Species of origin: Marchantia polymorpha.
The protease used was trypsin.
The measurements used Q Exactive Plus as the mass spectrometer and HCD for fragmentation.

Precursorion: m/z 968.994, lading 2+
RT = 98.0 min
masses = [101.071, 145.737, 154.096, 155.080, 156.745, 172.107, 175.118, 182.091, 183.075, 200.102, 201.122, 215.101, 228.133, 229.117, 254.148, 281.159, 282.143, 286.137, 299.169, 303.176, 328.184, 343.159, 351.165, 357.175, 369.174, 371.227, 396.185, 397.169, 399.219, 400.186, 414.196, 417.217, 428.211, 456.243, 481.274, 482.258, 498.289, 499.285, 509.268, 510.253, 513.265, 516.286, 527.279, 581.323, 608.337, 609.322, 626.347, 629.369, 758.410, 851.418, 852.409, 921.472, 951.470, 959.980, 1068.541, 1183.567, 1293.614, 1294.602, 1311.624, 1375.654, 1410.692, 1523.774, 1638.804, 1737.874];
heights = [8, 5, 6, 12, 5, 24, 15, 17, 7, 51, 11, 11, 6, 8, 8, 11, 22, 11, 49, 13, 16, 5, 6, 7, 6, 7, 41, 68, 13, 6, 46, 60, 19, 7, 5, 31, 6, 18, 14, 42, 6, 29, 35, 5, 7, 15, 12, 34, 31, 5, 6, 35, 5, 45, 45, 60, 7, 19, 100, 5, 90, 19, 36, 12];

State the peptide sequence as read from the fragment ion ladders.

Precursor neutral mass is 1935.973 Da (m/z 968.994, charge state 2+).

Take water plus a proton (19.018) as the start and read the y series from the C-terminus:
y1 175.118: +156.100 = R
y2 303.176: +128.058 = Q
y3 417.217: +114.041 = N
y4 516.286: +99.069 = V
y5 629.369: +113.083 = L/I
y6 758.410: +129.041 = E
y7 921.472: +163.062 = Y
y8 1068.541: +147.069 = F
y9 1183.567: +115.026 = D
y10 1311.624: +128.057 = Q
y11 1410.692: +99.068 = V
y12 1523.774: +113.082 = L/I
y13 1638.804: +115.030 = D
y14 1737.874: +99.070 = V
What is left from the last y ion to MH+: 199.11 = maybe A + Q; order not shown

Start at 1.007 (a proton) and follow the b series from the N-terminus:
b2 200.102: +199.095 = maybe A + Q; order not shown
b3 299.169: +99.067 = V
b4 414.196: +115.027 = D
b5 527.279: +113.083 = L/I
b6 626.347: +99.068 = V

These singly charged ions give only part of the sequence: (199.095 Da)VDLVQDFYELVNQR. L = Leu or Ile.

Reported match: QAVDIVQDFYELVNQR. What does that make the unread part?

QA accounts for the 199.095 gap (calc. 199.096).
The whole peptide comes to 1935.969 Da, against 1935.973 measured.

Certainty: 99%
Interpreted peaks: 101.07 [a1+], 172.11 [a2+], 175.12 [y1+], 182.09 [b2-H2O+], 183.08 [b2-NH3+], 200.10 [b2+], 201.12 [internal DI-CO], 215.10 [internal VD], 228.13 [internal VQ], 229.12 [internal DI], 281.16 [b3-H2O+], 282.14 [b3-NH3+], 286.14 [internal AVD], 299.17 [b3+], 303.18 [y2+], 328.18 [internal VDI], 343.16 [internal VQD], 396.19 [b4-H2O+], 397.17 [b4-NH3+], 399.22 [internal AVDI], 414.20 [b4+], 417.22 [y3+], 456.24 [internal DIVQ], 499.29 [a5+], 509.27 [b5-H2O+], 510.25 [b5-NH3+], 516.29 [y4+], 527.28 [b5+], 608.34 [b6-H2O+], 609.32 [b6-NH3+], 626.35 [b6+], 629.37 [y5+], 758.41 [y6+], 851.42 [b8-H2O+], 852.41 [b8-NH3+], 921.47 [y7+], 959.98 [p-H2O++], 1068.54 [y8+], 1183.57 [y9+], 1293.61 [y10-H2O+], 1294.60 [y10-NH3+], 1311.62 [y10+], 1410.69 [y11+], 1523.77 [y12+], 1638.80 [y13+], 1737.87 [y14+]